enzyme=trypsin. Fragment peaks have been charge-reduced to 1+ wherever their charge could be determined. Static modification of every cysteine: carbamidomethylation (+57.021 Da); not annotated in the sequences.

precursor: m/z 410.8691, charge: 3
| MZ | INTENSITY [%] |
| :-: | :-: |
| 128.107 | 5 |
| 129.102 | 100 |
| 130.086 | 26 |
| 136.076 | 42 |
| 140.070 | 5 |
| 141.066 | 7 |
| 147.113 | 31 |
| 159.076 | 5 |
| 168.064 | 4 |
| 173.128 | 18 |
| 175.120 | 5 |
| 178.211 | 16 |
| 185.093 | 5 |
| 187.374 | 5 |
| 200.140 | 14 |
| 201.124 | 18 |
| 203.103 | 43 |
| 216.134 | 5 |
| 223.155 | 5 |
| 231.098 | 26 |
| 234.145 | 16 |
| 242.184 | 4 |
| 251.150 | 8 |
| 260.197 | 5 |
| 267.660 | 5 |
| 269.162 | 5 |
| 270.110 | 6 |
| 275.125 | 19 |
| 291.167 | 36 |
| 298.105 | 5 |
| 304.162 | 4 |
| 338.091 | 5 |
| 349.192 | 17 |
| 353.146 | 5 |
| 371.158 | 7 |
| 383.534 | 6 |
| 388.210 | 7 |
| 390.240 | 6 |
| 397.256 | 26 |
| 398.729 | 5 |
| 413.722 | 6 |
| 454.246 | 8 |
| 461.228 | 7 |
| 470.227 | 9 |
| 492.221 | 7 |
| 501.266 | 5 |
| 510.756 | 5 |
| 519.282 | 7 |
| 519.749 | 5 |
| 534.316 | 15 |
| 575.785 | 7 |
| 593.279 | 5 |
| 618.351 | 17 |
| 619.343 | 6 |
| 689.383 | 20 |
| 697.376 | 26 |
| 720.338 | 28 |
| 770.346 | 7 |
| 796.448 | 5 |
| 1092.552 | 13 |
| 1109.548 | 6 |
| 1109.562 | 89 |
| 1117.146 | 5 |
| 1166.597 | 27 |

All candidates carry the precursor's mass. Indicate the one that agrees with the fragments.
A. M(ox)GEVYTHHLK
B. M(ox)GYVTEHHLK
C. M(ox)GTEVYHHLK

Answer: C
For the b and y ions, the match counts are 5 for A, 5 for B and 9 for C.

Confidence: confident
Labelled peaks:
* 129.10 = y1-H2O
* 130.09 = y1-NH3
* 136.08 = immonium Y
* 141.07 = b2-CH4SO
* 147.11 = y1
* 242.18 = y2-H2O
* 260.20 = y2
* 267.66 = y4^2
* 349.19 = y5^2
* 371.16 = b4-CH4SO
* 388.21 = HHL internal
* 397.26 = y3
* 398.73 = y6^2
* 454.25 = y7-H2O^2
* 470.23 = b5-CH4SO
* 534.32 = y4
* 697.38 = y5
* 770.35 = b7-CH4SO
* 796.45 = y6